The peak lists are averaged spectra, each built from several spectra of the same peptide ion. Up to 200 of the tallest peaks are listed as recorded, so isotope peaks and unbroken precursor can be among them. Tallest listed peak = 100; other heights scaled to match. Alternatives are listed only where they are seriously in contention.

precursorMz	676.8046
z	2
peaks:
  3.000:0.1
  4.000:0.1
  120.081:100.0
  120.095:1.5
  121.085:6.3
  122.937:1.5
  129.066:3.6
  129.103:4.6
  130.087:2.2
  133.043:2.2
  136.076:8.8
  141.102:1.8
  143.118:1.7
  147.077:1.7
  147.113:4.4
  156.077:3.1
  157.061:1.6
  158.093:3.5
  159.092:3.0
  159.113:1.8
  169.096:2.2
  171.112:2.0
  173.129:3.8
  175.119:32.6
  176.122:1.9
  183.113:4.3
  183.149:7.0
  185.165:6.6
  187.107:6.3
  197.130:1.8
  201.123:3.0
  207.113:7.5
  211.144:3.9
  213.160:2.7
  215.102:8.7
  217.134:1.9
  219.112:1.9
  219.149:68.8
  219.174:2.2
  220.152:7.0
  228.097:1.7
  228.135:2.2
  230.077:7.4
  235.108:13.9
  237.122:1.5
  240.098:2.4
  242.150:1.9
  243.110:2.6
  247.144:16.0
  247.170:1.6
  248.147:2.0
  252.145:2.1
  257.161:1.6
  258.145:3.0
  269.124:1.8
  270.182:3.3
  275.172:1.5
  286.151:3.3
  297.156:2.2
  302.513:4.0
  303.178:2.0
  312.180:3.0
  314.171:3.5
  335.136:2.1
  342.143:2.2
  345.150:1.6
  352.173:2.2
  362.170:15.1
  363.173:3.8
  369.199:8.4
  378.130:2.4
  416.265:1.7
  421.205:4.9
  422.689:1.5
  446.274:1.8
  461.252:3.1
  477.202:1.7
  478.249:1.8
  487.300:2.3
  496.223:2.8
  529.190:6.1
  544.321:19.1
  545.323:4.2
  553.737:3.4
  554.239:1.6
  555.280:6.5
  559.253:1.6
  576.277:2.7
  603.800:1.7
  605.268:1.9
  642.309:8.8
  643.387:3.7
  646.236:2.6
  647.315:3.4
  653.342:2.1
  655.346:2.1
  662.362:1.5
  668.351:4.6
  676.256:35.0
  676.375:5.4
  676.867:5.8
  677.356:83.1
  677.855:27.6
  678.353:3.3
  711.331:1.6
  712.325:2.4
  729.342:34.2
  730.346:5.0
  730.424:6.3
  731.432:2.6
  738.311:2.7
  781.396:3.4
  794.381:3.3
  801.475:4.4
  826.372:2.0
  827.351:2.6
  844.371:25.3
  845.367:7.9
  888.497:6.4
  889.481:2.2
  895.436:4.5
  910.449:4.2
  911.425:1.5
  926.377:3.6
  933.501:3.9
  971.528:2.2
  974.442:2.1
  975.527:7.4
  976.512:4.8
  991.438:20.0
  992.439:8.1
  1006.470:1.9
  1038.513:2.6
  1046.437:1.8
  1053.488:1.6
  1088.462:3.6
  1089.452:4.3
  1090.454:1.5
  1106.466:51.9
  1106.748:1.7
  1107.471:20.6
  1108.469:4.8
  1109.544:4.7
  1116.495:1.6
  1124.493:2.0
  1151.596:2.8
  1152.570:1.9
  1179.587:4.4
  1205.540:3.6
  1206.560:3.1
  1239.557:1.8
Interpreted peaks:
y1 +R: 175.119
y2 +H: 312.180
y3 +G: 369.199
y4 +W: 555.280
y5 +S: 642.309
y6 +S: 729.342
y7 +D: 844.371
y7^2: 422.689
y8 +F: 991.438
y8^2: 496.223
y9 +D: 1106.466
y9^2: 553.737
y10 +V: 1205.540
b2 +FV: 247.144
b3 +D: 362.170
y1-17: 158.093
y3-17: 352.173
y6-18: 711.331
y7-17: 827.351
y9-18: 1088.462
a2: 219.149
int. VD-28: 187.107
int. VD: 215.102
int. DFD: 378.130
int. VDFD: 477.202
immonium F: 120.081
immonium W: 159.092
immonium F M+1: 121.085
y1 M+1: 176.122
a2 M+1: 220.152
b2 M+1: 248.147
b3 M+1: 363.173
y9^2 M+1: 554.239
y6 M+1: 730.346
y7 M+1: 845.367
y8 M+1: 992.439
y9-18 M+1: 1089.452
y9-18 M+2: 1090.454
y9 M+1: 1107.471
y9 M+2: 1108.469
y10 M+1: 1206.560
Putative IDs:
- FVDFDSSWGHR | confident, 99%
Theoretical neutral mass: 1351.5945 Da
Organism: Escherichia coli

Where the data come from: Organism: Escherichia coli. Precursors were fragmented using HCD.